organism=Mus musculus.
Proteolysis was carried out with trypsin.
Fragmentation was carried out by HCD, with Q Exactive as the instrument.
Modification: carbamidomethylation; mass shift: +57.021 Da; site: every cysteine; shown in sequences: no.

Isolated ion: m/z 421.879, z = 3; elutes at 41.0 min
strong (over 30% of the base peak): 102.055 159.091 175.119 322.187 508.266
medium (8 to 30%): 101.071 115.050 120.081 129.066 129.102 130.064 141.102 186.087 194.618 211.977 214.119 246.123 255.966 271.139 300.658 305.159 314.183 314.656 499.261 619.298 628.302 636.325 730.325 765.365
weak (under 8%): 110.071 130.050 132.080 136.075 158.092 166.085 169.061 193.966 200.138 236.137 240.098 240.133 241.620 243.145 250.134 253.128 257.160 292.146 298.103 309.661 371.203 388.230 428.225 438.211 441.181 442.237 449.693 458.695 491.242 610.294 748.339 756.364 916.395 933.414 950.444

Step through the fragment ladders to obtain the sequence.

The precursor at m/z 421.879, charge 3+, has a neutral mass of 1262.615 Da.

In the y series, reading runs from the C-terminus and begins at water plus a proton (19.018):
y1 175.119: +156.101 = R
y2 322.187: +147.068 = F
y3 508.266: +186.079 = W
y4 636.325: +128.059 = Q
y5 765.365: +129.040 = E
y7 950.444: +185.079 = a gap that fits A + N, or G + Q (order open)
The last y ion falls 313.18 short of MH+, which corresponds to an unassigned stretch

For the b series, read from the N-terminus and start from a proton (1.007):
b ion 314.183: +313.176 = an unassigned stretch
b ion 371.203: +57.020 = G
b ion 499.261: +128.058 = Q
b ion 628.302: +129.041 = E
b ion 756.364: +128.062 = Q
Remainder from the last b ion to MH+ minus water: 489.25 = an unassigned stretch

These steps get as far as [313.176]GQEQWFR, leaving the gaps open.

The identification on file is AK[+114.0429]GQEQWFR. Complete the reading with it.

313.176 Da is AK[+114.0429], whose residues add up to 313.175.
Its calculated mass is 1262.616 Da, and the precursor gives 1262.615.

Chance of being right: 99%
Annotation:
101.071,imm(Q)
102.055,imm(E)
120.081,imm(F)
158.092,y1-NH3
159.091,imm(W)
175.119,y1
186.087,internal GQ
241.620,b4-NH3^2+
246.123,y3-NH3^2+
250.134,b4^2+
305.159,y2-NH3
314.183,b2
314.656,b5^2+
322.187,y2
371.203,b3
428.225,internal K[+114.0429]GQ
438.211,y6-H2O^2+
491.242,y3-NH3
499.261,b4
508.266,y3
610.294,b5-H2O
619.298,y4-NH3
628.302,b5
636.325,y4
748.339,y5-NH3
756.364,b6
765.365,y5
933.414,y7-NH3
950.444,y7